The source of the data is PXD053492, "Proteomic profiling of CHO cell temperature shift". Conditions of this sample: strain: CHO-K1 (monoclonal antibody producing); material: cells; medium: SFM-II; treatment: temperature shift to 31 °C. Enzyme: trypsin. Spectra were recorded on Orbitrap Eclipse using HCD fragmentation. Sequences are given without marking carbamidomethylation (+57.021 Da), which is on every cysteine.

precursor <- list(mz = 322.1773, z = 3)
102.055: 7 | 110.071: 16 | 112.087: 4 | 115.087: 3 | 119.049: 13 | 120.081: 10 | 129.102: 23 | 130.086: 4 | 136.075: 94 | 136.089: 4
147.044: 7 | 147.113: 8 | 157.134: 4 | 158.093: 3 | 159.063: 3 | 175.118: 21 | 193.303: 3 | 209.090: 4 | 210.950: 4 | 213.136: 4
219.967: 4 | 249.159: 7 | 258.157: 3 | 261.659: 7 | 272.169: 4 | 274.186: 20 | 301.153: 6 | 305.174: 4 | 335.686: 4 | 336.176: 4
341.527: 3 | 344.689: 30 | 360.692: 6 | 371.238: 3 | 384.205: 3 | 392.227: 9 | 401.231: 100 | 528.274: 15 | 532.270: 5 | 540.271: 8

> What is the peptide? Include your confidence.
1. YLREEVR, 99%

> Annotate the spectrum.
102.055 is immonium E, 112.087 is immonium R-NH3, 136.075 is immonium Y, 158.093 is y1-NH3, 175.118 is y1, 249.159 is a2, 274.186 is y2, 335.686 is y5-H2O^2+, 336.176 is y5-NH3^2+, 344.689 is y5^2+, 392.227 is y6-H2O^2+, 401.231 is y6^2+, 528.274 is internal LREE, 532.270 is y4